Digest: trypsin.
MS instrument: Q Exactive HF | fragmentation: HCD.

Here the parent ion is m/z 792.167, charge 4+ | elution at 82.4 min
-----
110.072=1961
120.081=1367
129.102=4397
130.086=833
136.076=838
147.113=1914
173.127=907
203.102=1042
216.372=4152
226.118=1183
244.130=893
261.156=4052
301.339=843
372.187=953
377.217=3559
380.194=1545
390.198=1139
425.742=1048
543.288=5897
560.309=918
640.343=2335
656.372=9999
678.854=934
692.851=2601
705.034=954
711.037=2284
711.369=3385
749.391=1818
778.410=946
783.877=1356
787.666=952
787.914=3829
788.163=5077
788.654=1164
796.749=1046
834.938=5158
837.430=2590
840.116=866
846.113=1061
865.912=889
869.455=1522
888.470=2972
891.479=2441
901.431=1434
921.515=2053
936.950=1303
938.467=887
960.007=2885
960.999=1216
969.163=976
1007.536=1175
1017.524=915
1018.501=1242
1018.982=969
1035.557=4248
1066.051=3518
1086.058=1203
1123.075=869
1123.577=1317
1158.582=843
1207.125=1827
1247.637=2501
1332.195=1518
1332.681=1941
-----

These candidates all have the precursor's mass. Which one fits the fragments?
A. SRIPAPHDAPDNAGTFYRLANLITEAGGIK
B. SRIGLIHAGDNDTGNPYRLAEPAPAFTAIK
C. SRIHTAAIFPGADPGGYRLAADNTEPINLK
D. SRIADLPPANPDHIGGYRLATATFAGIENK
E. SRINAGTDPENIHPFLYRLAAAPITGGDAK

Answer: D, SRIADLPPANPDHIGGYRLATATFAGIENK. Matched b and y ions per candidate: 1 for A, 1 for B, 3 for C, 29 for D and 2 for E.

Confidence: almost certain
Identified fragments: b6 (656.372), b5 (543.288), y16 2+ (834.938), precursor-NH3 4+ iso1 (788.163), y1-H2O (129.102), b10 (1035.557), y2 (261.156), precursor-NH3 4+ (787.914), b7 2+ (377.217), y20 2+ (1066.051), y20 3+ iso1 (711.369), y18 2+ (960.007), b13 2+ (692.851), y24 3+ (837.430), b12 (1247.637), y17 2+ (891.479), y18 3+ (640.343), y20 3+ (711.037), b9 (921.515), immonium H (110.072), y1 (147.113), y23 2+ (1207.125), b14 2+ (749.391), int(PPAN) (380.194), b25 3+ (869.455), b26 2+ (1332.195), immonium F (120.081), y21 2+ iso1 (1123.577), y3 (390.198), b8 2+ (425.742), b23 3+ (796.749), b28 3+ (969.163), y3-H2O (372.187), precursor-H2O 4+ (787.666), y7 (778.410), y5 (560.309), y19 2+ (1017.524), y2-NH3 (244.130), y21 2+ (1123.075), y22 2+ (1158.582), immonium Y (136.076), y1-NH3 (130.086)